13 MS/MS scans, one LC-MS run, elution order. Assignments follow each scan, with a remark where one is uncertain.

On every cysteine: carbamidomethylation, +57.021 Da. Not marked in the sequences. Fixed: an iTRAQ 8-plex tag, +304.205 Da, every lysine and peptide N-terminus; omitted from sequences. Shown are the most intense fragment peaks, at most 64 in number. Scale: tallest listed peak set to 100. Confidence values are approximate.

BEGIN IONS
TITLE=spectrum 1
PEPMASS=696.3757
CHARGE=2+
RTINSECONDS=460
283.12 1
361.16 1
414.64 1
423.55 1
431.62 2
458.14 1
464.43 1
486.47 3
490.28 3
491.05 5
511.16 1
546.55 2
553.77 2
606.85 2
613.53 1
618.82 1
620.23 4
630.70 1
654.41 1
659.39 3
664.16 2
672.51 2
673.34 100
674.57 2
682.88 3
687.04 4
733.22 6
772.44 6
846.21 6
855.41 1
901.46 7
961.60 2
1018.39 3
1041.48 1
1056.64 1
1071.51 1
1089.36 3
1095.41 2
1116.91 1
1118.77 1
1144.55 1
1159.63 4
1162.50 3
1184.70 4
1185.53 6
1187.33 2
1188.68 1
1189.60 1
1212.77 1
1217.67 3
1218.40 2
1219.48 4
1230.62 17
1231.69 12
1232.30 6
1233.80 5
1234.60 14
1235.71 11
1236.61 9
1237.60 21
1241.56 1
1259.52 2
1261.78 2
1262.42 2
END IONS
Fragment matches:
mz,ion
659.39,y6
772.44,y7 +I
901.46,y8 +E
491.05,b2 +GE
620.23,b3 +E
733.22,b4 +I
846.21,b5 +L
1018.39,b7 +S(+27.99)G
1089.36,b8 +A
1217.67,b9 +Q
Proposed peptides:
* GEEILS(+27.99)GAQR, low

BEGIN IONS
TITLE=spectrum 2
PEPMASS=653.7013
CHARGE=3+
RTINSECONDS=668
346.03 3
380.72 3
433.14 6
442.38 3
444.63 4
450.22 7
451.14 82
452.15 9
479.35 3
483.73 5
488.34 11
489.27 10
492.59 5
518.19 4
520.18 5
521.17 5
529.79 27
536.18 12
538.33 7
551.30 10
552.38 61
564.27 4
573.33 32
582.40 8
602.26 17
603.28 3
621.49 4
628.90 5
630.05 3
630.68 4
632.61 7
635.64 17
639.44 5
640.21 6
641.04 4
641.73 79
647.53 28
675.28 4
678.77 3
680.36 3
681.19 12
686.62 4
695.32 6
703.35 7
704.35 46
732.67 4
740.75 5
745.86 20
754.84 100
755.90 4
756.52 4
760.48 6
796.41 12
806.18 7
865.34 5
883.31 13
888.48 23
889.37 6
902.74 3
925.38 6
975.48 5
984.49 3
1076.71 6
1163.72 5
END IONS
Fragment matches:
mz,ion
451.14,y1 +K
552.38,y2 +T
681.19,y3 +E
796.41,y4 +D
883.31,y5 +S
984.49,y6 +T
536.18,y7²⁺ +S
628.90,y9²⁺ +GQ
602.26,b3 +AIL
703.35,b4 +T
760.48,b5 +G
888.48,b6 +Q
975.48,b7 +S
488.34,b7²⁺
1076.71,b8 +T
1163.72,b9 +S
704.35,b11²⁺ +DE
754.84,b12²⁺ +T
865.34,y5-H2O
529.79,b8-H2O²⁺
573.33,b9-H2O²⁺
745.86,b12-H2O²⁺
647.53,p-H2O³⁺
452.15,y1 isotope
603.28,b3 isotope
889.37,b6 isotope
Proposed peptides:
* AILTGQSTSDETK, very high
Precursor error: +2.0 ppm; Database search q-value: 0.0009

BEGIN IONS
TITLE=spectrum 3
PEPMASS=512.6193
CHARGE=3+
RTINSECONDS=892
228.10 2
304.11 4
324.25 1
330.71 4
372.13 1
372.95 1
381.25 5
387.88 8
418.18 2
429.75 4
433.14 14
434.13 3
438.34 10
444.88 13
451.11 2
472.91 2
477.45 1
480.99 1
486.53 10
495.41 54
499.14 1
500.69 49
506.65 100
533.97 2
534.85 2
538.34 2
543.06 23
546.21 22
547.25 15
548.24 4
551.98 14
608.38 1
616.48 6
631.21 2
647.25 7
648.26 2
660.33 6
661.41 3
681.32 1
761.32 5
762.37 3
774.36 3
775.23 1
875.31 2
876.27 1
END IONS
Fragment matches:
mz,ion
304.11,y2 +ER
433.14,y3 +E
546.21,y4 +L
647.25,y5 +T
761.32,y6 +N
381.25,y6²⁺
875.31,y7 +N
438.34,y7²⁺
660.33,b3 +IEI
774.36,b4 +N
444.88,b5²⁺ +N
495.41,b6²⁺ +T
551.98,b7²⁺ +L
616.48,b8²⁺ +E
543.06,b7-H2O²⁺
434.13,y3 isotope
648.26,y5 isotope
661.41,b3 isotope
762.37,y6 isotope
775.23,b4 isotope
876.27,y7 isotope
Proposed peptides:
* IEINNTLEER via the M+1 peak, very high

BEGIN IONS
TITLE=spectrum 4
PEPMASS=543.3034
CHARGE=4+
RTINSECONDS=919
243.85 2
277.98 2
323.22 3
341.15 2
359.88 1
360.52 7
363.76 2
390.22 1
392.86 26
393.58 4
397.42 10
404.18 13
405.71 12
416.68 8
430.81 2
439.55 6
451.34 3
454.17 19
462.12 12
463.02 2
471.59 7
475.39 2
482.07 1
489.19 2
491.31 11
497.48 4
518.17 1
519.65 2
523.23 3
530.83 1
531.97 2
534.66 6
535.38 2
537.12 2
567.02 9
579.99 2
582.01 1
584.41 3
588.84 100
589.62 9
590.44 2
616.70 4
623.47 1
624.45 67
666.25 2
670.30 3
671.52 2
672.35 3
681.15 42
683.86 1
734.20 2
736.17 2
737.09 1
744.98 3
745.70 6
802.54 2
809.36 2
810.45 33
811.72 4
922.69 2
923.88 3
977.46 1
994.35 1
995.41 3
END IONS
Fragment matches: none
Proposed peptides: unknown

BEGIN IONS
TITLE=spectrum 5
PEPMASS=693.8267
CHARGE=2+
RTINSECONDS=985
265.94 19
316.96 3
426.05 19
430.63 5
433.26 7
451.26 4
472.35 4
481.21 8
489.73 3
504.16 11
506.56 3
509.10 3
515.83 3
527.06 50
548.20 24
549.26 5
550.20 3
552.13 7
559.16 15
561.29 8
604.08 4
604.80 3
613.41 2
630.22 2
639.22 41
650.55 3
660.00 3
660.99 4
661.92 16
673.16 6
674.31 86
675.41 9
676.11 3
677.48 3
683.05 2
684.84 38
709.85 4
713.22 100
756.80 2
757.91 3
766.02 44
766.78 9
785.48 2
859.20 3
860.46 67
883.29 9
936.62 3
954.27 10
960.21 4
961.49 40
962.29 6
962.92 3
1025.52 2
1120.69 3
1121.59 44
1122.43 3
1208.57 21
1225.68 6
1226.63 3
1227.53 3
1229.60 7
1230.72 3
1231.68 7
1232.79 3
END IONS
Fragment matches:
mz,ion
265.94,y2 +SC
426.05,y3 +C
527.06,y4 +T
713.22,y5 +W
883.29,y7 +GI
954.27,y8 +A
1025.52,y9 +A
433.26,b2 +GA
504.16,b3 +A
561.29,b4 +G
674.31,b5 +I
860.46,b6 +W
961.49,b7 +T
1121.59,b8 +C
1208.57,b9 +S
509.10,y4-H2O
684.84,p-H2O²⁺
675.41,b5 isotope
962.29,b7 isotope
1122.43,b8 isotope
Proposed peptides:
* GAAGIWTCSC, very high
Precursor error: +1.0 ppm; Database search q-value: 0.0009

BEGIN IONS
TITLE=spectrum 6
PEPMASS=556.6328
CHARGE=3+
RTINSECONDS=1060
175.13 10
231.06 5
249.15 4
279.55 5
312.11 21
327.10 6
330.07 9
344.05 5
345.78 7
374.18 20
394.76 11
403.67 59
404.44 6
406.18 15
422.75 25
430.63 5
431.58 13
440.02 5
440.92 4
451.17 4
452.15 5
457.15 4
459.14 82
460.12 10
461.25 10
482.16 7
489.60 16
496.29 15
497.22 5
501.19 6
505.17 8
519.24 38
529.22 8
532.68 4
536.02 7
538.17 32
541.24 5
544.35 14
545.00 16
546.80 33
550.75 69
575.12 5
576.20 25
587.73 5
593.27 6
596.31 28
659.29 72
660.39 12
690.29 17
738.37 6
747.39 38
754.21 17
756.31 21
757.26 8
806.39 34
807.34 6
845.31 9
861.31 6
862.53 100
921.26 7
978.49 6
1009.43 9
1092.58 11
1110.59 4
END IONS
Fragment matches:
mz,ion
175.13,y1 +R
312.11,y2 +H
459.14,y3 +F
279.55,y4²⁺ +V
659.29,y5 +T
330.07,y5²⁺
806.39,y6 +F
403.67,y6²⁺
921.26,y7 +D
978.49,y8 +G
489.60,y8²⁺
546.80,y9²⁺ +N
575.12,y10²⁺ +G
406.18,b1 +T
519.24,b2 +L
576.20,b3 +G
690.29,b4 +N
374.18,b5²⁺ +G
862.53,b6 +D
431.58,b6²⁺
1009.43,b7 +F
505.17,b7²⁺
1110.59,b8 +T
541.24,y4-NH3
394.76,y6-H2O²⁺
452.15,y7-H2O²⁺
501.19,b2-H2O
422.75,b6-H2O²⁺
496.29,b7-H2O²⁺
596.31,b9-H2O²⁺
738.37,b11-H2O²⁺
747.39,b5 or b11²⁺
1092.58,y9 or b8-H2O
550.75,p-H2O³⁺
460.12,y3 isotope
660.39,y5 isotope
807.34,y6 isotope
Proposed peptides:
* TLGNGDFTVFHR, very high
Precursor error: +1.9 ppm; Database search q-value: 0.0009

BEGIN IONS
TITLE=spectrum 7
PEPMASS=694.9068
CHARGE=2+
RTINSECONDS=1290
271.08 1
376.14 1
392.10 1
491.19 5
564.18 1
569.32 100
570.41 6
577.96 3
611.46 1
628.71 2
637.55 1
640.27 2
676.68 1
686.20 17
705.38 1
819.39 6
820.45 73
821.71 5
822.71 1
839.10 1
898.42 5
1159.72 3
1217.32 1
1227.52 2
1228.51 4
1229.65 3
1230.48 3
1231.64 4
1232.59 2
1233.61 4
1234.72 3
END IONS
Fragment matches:
mz,ion
569.32,y5
898.42,y8 +TLD
491.19,b2 +AD
705.38,b4 +TL
820.45,b5 +D
686.20,p-H2O²⁺
570.41,y5 isotope
Proposed peptides:
* ADTLDPALLR, moderate

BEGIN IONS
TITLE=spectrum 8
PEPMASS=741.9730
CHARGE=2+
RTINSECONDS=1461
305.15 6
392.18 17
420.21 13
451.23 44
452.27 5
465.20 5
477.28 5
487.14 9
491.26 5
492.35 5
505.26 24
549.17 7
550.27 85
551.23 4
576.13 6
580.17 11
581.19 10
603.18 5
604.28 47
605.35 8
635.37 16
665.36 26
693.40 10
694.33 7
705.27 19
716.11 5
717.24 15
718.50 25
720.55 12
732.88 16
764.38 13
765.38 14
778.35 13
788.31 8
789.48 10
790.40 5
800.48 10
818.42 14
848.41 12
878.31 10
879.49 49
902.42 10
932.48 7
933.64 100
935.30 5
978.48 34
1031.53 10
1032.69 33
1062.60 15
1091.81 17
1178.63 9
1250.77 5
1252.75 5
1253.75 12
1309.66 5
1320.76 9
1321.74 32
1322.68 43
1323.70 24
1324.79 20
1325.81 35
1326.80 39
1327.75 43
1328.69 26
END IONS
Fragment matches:
mz,ion
451.23,y1 +K
550.27,y2 +V
665.36,y3 +D
778.35,y4 +L
879.49,y5 +T
978.48,y6 +V
1091.81,y7 +I
392.18,b1 +S
505.26,b2 +I
604.28,b3 +V
705.27,b4 +T
818.42,b5 +L
933.64,b6 +D
1032.69,b7 +V
487.14,b2-H2O
800.48,b5-H2O
477.28,a2
732.88,p-H2O²⁺
452.27,y1 isotope
551.23,y2 isotope
605.35,b3 isotope
Proposed peptides:
* SIVTLDVK, very high
Precursor error: +2.4 ppm; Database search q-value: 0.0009

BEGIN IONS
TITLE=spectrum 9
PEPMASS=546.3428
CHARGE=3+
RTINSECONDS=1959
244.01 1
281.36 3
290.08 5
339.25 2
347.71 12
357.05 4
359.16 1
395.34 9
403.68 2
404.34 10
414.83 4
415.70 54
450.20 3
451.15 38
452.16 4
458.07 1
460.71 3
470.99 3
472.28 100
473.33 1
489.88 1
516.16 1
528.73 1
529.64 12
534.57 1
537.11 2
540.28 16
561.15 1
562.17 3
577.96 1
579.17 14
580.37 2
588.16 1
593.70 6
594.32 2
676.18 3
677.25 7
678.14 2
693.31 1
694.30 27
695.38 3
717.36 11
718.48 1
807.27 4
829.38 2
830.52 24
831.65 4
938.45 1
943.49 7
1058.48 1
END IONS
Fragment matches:
mz,ion
451.15,y1 +K
579.17,y2 +Q
290.08,y2²⁺
694.30,y3 +D
347.71,y3²⁺
807.27,y4 +I
404.34,y4²⁺
460.71,y5²⁺ +I
717.36,b4
830.52,b5 +I
415.70,b5²⁺
943.49,b6 +I
472.28,b6²⁺
529.64,b7²⁺ +D
593.70,b8²⁺ +Q
562.17,y2-NH3
676.18,y3-H2O
677.25,y3-NH3
395.34,y4-H2O²⁺
540.28,p-H2O³⁺
452.16,y1 isotope
678.14,y3-NH3 isotope
695.38,y3 isotope
718.48,b4 isotope
831.65,b5 isotope
Proposed peptides:
* AIVEIIDQK, very high
Precursor error: +2.7 ppm; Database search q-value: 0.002

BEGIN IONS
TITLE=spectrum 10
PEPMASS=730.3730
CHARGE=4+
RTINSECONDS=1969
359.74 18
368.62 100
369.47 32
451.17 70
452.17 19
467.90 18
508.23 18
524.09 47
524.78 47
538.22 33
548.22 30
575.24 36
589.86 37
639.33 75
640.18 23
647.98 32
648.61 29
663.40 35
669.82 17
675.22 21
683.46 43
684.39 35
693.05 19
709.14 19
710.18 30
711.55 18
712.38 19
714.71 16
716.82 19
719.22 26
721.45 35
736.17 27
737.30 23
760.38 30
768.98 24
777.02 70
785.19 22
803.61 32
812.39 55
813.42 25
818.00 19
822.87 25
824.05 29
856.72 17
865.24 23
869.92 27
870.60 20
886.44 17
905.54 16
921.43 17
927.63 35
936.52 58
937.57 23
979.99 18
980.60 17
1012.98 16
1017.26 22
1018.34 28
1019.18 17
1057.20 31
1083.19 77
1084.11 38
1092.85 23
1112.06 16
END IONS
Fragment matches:
mz,ion
451.17,y1 +K
538.22,y2 +S
639.33,y3 +T
736.17,y4 +P
368.62,y4²⁺
768.98,y13²⁺
936.52,y16²⁺ +TFS
777.02,b12²⁺
1012.98,b17²⁺
1083.19,b19-H2O²⁺
812.39,y14²⁺ or b13²⁺
452.17,y1 isotope
640.18,y3 isotope
Proposed peptides:
* DPMGN(+0.98)NITFSGLANATDSAPTSK, low
* DPMGNN(+0.98)ITFSGLANATDSAPTSK, very low

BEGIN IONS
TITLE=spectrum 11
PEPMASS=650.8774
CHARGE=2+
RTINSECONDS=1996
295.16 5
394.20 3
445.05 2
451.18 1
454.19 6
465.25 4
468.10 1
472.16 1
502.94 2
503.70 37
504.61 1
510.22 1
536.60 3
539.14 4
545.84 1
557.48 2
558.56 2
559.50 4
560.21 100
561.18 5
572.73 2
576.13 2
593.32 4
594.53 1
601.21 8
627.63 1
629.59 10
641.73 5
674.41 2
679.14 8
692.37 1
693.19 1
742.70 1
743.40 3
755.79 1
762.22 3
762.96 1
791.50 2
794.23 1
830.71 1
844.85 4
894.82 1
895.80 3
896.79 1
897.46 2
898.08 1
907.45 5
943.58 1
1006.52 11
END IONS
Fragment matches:
mz,ion
295.16,y2 +LY
394.20,y3 +V
539.14,b2 +YA
907.45,b6
1006.52,b7 +V
641.73,p-H2O²⁺
Proposed peptides:
* YAPGTIVLY, high
Precursor error: +1.6 ppm; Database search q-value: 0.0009

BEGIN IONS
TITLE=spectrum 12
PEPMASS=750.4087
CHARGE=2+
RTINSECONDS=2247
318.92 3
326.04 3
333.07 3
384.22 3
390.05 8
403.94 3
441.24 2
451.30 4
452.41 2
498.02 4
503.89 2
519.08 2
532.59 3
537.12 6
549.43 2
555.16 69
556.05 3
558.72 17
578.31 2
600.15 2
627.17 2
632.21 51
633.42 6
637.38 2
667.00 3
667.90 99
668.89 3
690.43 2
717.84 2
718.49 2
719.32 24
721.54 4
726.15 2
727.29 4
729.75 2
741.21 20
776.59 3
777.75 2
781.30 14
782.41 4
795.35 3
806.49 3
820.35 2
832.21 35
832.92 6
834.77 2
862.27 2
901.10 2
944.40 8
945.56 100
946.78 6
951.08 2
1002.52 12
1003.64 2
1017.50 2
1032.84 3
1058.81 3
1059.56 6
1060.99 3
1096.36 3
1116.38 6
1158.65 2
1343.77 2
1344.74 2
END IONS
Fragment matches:
mz,ion
384.22,y3 +M(+15.99)AF
441.24,y4 +G
498.02,y5 +G
555.16,y6 +G
667.90,y7 +I
781.30,y8 +I
1096.36,y11 +DSI
719.32,b4
832.21,b5 +I
945.56,b6 +I
1002.52,b7 +G
1059.56,b8 +G
1116.38,b9 +G
537.12,y6-H2O
578.31,a3
741.21,p-H2O²⁺
556.05,y6 isotope
668.89,y7 isotope
782.41,y8 isotope
1003.64,b7 isotope
Proposed peptides:
* VDSIIIGGGM(+15.99)AF, very high
Precursor error: +1.4 ppm; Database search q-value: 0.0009

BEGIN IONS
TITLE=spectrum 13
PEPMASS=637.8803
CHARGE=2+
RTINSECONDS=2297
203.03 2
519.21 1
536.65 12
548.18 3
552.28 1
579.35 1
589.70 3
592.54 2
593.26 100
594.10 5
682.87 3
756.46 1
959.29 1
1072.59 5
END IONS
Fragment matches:
mz,ion
203.03,y2 +IA
519.21,b2 +TL
1072.59,b7
536.65,b7²⁺
Proposed peptides:
* TLPLDDLIA, high
Precursor error: +1.9 ppm; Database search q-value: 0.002

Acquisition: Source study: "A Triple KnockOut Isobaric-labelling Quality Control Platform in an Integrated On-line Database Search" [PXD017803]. Origin (species): Saccharomyces cerevisiae. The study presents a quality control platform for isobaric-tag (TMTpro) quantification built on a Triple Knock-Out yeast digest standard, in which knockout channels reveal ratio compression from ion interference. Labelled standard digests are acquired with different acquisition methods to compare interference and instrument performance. Yeast digests labelled with TMTpro following the SL-TMT protocol; analysed on Orbitrap Fusion/Fusion Lumos by real-time search SPS-MS3 or high-resolution MS2. Digestion protease: trypsin. These are CID spectra. Low-resolution MS/MS; allow 0.5 m/z on fragment masses.